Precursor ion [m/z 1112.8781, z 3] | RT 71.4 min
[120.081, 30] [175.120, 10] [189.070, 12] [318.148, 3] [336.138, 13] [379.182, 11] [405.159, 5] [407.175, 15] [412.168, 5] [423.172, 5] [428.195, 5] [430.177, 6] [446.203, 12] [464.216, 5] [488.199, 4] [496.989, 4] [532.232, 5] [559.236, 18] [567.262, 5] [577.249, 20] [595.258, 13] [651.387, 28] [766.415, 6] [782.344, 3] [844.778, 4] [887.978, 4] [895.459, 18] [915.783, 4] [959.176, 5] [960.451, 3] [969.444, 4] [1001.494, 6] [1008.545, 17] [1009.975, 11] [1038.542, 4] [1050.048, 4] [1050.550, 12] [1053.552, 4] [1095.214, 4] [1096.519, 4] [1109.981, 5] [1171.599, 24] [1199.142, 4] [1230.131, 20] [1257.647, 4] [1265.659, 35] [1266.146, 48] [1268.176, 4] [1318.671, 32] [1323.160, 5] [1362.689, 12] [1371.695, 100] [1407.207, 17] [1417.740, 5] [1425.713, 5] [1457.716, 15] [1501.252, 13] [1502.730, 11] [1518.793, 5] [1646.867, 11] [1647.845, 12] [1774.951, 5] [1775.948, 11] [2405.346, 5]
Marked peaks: 175.120 [y1 +R]; 651.387 [y5]; 766.415 [y6 +D]; 895.459 [y7 +E]; 1008.545 [y8 +L]; 1171.599 [y9 +Y]; 1318.671 [y10 +F]; 1417.740 [y11 +V]; 1518.793 [y12 +T]; 1646.867 [y13 +Q]; 1774.951 [y14 +K]; 887.978 [y14^2]; 1230.131 [y19^2]; 1265.659 [y20^2 +A]; 1323.160 [y21^2 +D]; 1371.695 [y22^2 +P]; 1407.207 [y23^2 +A]; 1457.716 [y24^2 +T]; 1501.252 [y25^2 +S]; 189.070 [b2 +MG]; 336.138 [b3 +F]; 423.172 [b4 +S]; 595.258 [b6 +TA]; 960.451 [b17^2]; 1009.975 [b18^2 +V]; 1362.689 [y22-H2O^2]; 405.159 [b4-H2O]; 577.249 [b6-H2O]; 567.262 [a6]; 120.081 [Imm-F]; 1775.948 [y14 iso1]
Call: MGFSTAPDAPYTHWKQTVFYLEDYLTVR (confidence 90%)
PTMs: none
Molecular formula: C156H222N36O44S
Calculated mass: 3335.5961 Da
Precursor error: +4.9 ppm
Backbone bonds with an ion: 19 of 27
Precursor neutral mass: 3335.612 Da
Order not shown by the fragments: M1-G2, P10-W14, Y24-V27

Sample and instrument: The biological material was derived from Homo sapiens. Digestion protease: trypsin. For these spectra the fragmentation method was HCD.